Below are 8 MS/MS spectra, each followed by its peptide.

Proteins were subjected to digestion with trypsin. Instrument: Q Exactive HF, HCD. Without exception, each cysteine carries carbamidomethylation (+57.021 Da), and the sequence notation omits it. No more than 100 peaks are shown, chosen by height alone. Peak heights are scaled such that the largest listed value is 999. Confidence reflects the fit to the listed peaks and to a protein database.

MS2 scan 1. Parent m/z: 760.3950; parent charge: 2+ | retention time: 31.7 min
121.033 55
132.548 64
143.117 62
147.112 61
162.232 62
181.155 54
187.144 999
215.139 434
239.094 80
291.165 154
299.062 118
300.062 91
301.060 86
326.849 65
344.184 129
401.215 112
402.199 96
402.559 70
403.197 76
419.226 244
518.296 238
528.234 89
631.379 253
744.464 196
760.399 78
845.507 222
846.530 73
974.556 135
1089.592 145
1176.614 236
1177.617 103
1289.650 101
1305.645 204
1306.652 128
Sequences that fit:
- TLESDETLLVQSGK (0.99)
Fragment annotation:
mz,ion
147.112,y1
187.144,a2
215.139,b2
291.165,y3
344.184,b3
401.215,y4-H2O
402.199,y4-NH3
419.226,y4
518.296,y5
528.234,b5-H2O
631.379,y6
744.464,y7
760.399,precursor 2+
845.507,y8
974.556,y9
1089.592,y10
1176.614,y11
1177.617,y11 13C
1305.645,y12
1306.652,y12 13C

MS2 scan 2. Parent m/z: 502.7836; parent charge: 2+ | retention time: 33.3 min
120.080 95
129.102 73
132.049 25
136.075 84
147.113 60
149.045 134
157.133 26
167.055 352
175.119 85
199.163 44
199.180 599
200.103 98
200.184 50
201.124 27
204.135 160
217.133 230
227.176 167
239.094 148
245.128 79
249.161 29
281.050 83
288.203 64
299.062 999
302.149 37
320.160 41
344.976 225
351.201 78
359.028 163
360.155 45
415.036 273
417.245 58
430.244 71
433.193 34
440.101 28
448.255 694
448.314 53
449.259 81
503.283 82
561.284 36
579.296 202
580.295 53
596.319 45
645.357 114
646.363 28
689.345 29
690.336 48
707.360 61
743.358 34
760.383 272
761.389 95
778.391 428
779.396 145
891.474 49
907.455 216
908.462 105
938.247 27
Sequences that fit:
- LIAQMPFGK (0.99)
Fragment annotation:
mz,ion
120.080,imm. F
129.102,y1-H2O
147.113,y1
199.180,a2
200.184,a2 13C
204.135,y2
227.176,b2
302.149,int. PFG
351.201,y3
430.244,y4-H2O
433.193,int. MPFG
448.255,y4
449.259,y4 13C
579.296,y5
580.295,y5 13C
690.336,y6-NH3
707.360,y6
778.391,y7
779.396,y7 13C
891.474,y8

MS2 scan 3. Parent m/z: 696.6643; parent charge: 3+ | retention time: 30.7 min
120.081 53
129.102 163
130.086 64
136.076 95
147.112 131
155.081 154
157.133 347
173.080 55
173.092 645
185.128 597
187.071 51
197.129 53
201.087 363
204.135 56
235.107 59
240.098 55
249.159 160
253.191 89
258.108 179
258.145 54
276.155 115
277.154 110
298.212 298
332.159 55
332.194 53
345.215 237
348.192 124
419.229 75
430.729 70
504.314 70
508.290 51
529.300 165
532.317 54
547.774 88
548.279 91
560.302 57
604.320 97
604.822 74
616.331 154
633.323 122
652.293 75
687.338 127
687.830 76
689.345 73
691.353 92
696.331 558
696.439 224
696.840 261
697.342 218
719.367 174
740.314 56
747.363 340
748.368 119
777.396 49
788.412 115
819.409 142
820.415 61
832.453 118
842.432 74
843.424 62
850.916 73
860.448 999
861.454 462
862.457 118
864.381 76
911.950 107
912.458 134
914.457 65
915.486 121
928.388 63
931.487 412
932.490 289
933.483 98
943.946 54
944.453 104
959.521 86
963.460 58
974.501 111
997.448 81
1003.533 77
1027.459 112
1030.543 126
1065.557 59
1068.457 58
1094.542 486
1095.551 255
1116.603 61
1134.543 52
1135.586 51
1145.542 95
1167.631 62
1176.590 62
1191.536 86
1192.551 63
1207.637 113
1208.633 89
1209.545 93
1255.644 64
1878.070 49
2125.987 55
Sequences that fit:
- AEGEAM[+15.9949]DLSHAVPFSPSPTK with an M+1 precursor (0.98)
Fragment annotation:
mz,ion
120.081,imm. F
129.102,y1-H2O
130.086,y1-NH3
147.112,y1
173.092,a2
201.087,b2
240.098,b3-H2O
258.108,b3
332.159,int. PFS
345.215,y3
430.729,y8 2+
529.300,y5
616.331,y6
696.331,precursor 3+
842.432,y8-H2O
843.424,y8-NH3
850.916,y16 2+
860.448,y8
861.454,y8 13C
862.457,y8 13C2
911.950,y18-CH4SO 2+
912.458,y18-CH4SO 2+ 13C
943.946,y18 2+
944.453,y18 2+ 13C
959.521,y9
1030.543,y10
1167.631,y11

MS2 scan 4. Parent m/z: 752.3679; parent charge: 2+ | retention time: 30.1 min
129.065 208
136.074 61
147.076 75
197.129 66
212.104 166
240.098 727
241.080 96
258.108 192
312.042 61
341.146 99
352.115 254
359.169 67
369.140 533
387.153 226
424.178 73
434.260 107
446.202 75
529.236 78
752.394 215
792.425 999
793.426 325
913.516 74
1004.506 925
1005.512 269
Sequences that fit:
- EQELPDPNFSTVK (0.90)
Fragment annotation:
mz,ion
212.104,int. PN
240.098,b2-H2O
241.080,b2-NH3
258.108,b2
359.169,int. PNF
369.140,b3-H2O
387.153,b3
434.260,y4
446.202,int. PNFS
792.425,y7
793.426,y7 13C
1004.506,y9
1005.512,y9 13C

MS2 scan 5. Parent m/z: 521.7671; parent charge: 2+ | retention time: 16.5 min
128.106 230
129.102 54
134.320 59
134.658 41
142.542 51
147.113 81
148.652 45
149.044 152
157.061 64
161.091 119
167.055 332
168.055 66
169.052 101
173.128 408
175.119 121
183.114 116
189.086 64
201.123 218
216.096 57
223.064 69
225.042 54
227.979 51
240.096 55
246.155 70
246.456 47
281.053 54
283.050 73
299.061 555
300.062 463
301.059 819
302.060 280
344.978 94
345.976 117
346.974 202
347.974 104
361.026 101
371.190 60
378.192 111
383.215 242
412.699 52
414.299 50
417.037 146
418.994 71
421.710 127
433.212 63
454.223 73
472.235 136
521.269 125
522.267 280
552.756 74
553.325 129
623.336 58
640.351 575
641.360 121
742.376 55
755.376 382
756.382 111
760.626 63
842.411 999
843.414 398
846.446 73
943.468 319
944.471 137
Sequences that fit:
- VTSDSGIHAR (0.99)
Fragment annotation:
mz,ion
161.091,int. TS-CO
173.128,a2
175.119,y1
183.114,b2-H2O
189.086,int. TS
201.123,b2
246.155,y2
378.192,y7 2+
383.215,y3
412.699,y8-H2O 2+
421.710,y8 2+
472.235,y9 2+
553.325,y5
640.351,y6
641.360,y6 13C
755.376,y7
756.382,y7 13C
842.411,y8
843.414,y8 13C
943.468,y9
944.471,y9 13C

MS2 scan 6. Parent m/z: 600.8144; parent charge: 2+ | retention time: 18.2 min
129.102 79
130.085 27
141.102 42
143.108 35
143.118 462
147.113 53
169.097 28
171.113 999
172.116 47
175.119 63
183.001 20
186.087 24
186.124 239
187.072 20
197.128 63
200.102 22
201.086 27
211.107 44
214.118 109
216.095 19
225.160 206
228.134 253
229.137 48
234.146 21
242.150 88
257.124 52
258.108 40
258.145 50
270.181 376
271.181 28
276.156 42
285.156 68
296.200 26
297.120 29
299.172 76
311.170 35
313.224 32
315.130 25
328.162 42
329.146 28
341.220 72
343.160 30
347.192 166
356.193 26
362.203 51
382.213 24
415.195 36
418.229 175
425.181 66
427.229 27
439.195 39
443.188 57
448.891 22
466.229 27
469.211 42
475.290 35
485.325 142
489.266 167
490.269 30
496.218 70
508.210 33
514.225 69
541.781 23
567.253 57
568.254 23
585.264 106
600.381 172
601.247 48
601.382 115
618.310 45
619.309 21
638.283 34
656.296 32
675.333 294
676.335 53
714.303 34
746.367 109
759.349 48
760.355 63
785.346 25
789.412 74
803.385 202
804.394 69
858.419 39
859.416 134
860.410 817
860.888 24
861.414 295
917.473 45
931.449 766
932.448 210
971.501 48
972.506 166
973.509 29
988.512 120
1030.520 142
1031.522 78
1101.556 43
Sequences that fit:
- VAVAGGAGEAAAEK (0.99)
Fragment annotation:
mz,ion
129.102,y1-H2O
130.085,y1-NH3
143.118,a2
147.113,y1
171.113,b2
172.116,b2 13C
186.087,int. AGG
187.072,int. GE
201.086,int. EA
214.118,int. AAA
228.134,int. VAG
229.137,int. VAG 13C
242.150,int. AVA
257.124,int. AGGA
258.108,int. AGE
258.145,y2-H2O
270.181,b3
271.181,b3 13C
276.156,y2
285.156,int. VAGG
299.172,int. AVAG
313.224,a4
315.130,int. GAGE
329.146,int. AGEA
341.220,b4
343.160,int. EAAA
347.192,y3
418.229,y4
466.229,y11 2+
489.266,y5
490.269,y5 13C
618.310,y6
619.309,y6 13C
675.333,y7
676.335,y7 13C
746.367,y8
803.385,y9
804.394,y9 13C
860.410,y10
861.414,y10 13C
931.449,y11
932.448,y11 13C
1030.520,y12
1031.522,y12 13C
1101.556,y13

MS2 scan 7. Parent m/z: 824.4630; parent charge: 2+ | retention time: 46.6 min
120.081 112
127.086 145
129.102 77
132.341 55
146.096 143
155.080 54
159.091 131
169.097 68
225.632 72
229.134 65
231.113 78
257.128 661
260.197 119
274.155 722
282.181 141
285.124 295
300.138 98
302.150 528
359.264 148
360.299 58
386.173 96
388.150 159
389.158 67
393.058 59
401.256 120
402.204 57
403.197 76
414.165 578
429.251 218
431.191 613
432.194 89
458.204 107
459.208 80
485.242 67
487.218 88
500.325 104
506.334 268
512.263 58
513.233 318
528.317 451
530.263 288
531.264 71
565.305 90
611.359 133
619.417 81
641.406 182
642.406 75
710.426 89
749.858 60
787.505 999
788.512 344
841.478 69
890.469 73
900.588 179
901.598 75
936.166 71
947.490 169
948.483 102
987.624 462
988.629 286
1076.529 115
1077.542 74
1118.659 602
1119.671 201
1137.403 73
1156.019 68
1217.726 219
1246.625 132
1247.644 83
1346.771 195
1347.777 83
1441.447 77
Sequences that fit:
- [+26.0157]-QFEVMSIPALFVLK (0.85)
Fragment annotation:
mz,ion
120.081,imm. F
127.086,a1
129.102,y1-H2O
155.080,b1
169.097,int. PA
260.197,y2
274.155,a2
282.181,int. IPA
285.124,b2-NH3
302.150,b2
359.264,y3
403.197,a3
414.165,b3-NH3
429.251,int. PALF
431.191,b3
432.194,b3 13C
506.334,y4
513.233,b4-NH3
528.317,int. PALFV
530.263,b4
531.264,b4 13C
619.417,y5
787.505,y7
788.512,y7 13C
900.588,y8
901.598,y8 13C
987.624,y9
988.629,y9 13C
1118.659,y10
1119.671,y10 13C
1217.726,y11
1346.771,y12
1347.777,y12 13C

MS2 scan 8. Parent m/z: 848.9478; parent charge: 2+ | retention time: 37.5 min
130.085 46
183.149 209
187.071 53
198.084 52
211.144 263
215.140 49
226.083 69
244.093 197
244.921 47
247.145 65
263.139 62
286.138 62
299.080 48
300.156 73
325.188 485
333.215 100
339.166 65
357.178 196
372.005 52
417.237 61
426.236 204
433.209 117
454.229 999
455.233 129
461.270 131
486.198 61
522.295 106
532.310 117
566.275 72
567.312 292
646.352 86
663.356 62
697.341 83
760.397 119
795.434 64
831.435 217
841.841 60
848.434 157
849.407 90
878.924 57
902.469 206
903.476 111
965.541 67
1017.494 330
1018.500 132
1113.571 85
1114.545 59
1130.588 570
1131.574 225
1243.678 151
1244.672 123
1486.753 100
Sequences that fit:
- [+26.0157]-LANEILDAANNAGASVK (0.90)
Fragment annotation:
mz,ion
130.085,y1-NH3
183.149,a2
187.071,int. DA
211.144,b2
226.083,int. NE-H2O
244.093,int. NE
300.156,int. LDA
325.188,b3
333.215,y3
339.166,int. NEI-H2O
357.178,int. NEI
426.236,a4
454.229,b4
455.233,b4 13C
461.270,y5
532.310,y6
567.312,b5
646.352,y7
760.397,y8
795.434,b7
831.435,y9
902.469,y10
903.476,y10 13C
1017.494,y11
1018.500,y11 13C
1113.571,y12-NH3
1130.588,y12
1243.678,y13
1244.672,y13 13C
1486.753,y15